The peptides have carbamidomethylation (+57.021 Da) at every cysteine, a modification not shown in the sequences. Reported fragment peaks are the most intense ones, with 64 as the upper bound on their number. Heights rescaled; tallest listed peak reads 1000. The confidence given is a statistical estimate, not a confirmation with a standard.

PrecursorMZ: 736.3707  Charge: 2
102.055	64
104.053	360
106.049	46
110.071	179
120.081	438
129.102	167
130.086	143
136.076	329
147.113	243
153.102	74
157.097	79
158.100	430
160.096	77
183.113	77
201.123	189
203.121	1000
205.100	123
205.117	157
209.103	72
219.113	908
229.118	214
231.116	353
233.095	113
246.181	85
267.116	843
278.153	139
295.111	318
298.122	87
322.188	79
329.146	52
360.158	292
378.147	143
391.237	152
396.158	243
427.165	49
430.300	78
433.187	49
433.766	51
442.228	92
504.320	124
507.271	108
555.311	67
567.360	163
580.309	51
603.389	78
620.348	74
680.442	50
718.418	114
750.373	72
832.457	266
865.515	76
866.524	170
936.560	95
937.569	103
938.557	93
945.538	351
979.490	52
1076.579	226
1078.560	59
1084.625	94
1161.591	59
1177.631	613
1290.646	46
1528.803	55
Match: YMTMLNDVLLMK
Match confidence: 99%
Mods: none
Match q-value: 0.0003
Organism: Nematostella vectensis
Observed mass: 1470.727 Da
Identified fragments:
- imm. M, 104.053
- y1-H2O, 129.102
- y1-NH3, 130.086
- imm. Y, 136.076
- y1, 147.113
- int. MT-CO, 205.100
- int. MT, 233.095
- a2, 267.116
- y2, 278.153
- b2, 295.111
- int. NDV, 329.146
- b3-H2O, 378.147
- y3, 391.237
- b3, 396.158
- int. LNDV, 442.228
- y4, 504.320
- y10-H2O++, 580.309
- y5, 603.389
- y6, 718.418
- y7, 832.457
- y8, 945.538
- y9, 1076.579
- y10, 1177.631

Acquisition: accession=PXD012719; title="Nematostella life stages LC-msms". Sampled organism(s): Nematostella vectensis. Digestion protease: trypsin. For these measurements the instrument was Q Exactive. Fragment peaks have been charge-reduced to 1+ wherever their charge could be determined.